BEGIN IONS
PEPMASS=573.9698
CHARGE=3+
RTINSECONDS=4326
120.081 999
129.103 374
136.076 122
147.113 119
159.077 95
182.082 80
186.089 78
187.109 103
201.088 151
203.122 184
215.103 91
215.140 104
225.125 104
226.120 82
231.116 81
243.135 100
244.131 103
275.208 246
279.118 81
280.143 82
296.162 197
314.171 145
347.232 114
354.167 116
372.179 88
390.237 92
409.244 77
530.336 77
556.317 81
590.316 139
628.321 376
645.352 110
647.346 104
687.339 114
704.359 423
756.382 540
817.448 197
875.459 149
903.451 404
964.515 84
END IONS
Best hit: RLWGDQFINAEDKK
ID confidence: 0.99
Modifications: none; Molecular formula: C77H118N22O23; Calculated monoisotopic mass: 1718.8740 Da; Error: +7.9 ppm; Share of listed intensity explained: 67%; Bonds covered: 8 of 13; Precursor neutral mass: 1718.888 Da; Order not fixed by the main ion series: R1-D5, A10-E11
Identified fragments: 120.081 is imm(F), 129.103 is y1-H2O, 147.113 is y1, 186.089 is internal NA, 187.109 is y3-NH3++, 201.088 is internal AE, 244.131 is internal DK, 275.208 is y2, 390.237 is y3, 590.316 is y5, 628.321 is b5, 687.339 is y6-NH3, 704.359 is y6, 756.382 is b6, 817.448 is y7, 875.459 is a7, 903.451 is b7, 964.515 is y8

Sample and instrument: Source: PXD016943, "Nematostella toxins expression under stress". Species of origin: Nematostella vectensis. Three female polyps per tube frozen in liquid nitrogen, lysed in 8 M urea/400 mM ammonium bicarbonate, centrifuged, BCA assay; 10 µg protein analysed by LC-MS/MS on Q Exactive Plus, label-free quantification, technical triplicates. Sample conditions: material: whole polyps (3 females pooled); strain: North Carolina population; treatment: control (20 °C, normal conditions). Cleaved with trypsin. Fragment ions were generated by HCD.